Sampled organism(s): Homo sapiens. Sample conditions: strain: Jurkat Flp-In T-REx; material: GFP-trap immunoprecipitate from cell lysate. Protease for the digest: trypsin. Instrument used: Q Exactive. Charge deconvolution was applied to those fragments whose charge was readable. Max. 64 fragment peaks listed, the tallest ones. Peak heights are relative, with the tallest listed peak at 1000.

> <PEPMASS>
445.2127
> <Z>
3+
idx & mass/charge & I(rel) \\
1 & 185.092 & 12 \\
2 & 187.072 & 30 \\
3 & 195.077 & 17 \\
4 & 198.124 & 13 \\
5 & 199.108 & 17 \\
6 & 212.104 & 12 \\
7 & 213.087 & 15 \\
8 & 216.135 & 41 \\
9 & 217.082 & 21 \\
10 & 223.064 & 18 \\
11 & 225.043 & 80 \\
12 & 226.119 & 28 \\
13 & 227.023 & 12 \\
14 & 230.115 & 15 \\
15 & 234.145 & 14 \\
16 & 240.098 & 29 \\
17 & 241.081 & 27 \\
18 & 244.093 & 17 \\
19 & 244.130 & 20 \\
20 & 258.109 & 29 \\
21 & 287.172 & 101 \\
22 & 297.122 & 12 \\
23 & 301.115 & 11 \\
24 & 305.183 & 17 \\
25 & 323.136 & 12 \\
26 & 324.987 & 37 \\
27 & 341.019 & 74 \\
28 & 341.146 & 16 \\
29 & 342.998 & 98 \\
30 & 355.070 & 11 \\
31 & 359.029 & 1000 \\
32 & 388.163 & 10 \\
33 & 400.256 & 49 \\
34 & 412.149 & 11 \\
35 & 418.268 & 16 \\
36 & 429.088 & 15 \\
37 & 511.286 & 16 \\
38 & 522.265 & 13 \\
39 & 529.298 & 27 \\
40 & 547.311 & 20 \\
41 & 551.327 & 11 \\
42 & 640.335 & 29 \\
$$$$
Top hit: GGGEQETQELASK, probability 0.90
Modified residues: none
Molecular formula: C53H88N16O24
Share of listed intensity explained: 15%
Cleavages seen: 5 of 12
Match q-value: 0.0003
Species: Homo sapiens
Residues whose order the peaks leave open: G1-E4, Q5-Q8, S12-K13
Explained peaks:
ion	m/z
y3-H2O	287.17
y4-H2O	400.26
y2-H2O	216.14
y5-H2O	529.30
y5	547.31
y3	305.18
y4	418.27
y2	234.15
b4	301.12
b5-NH3	412.15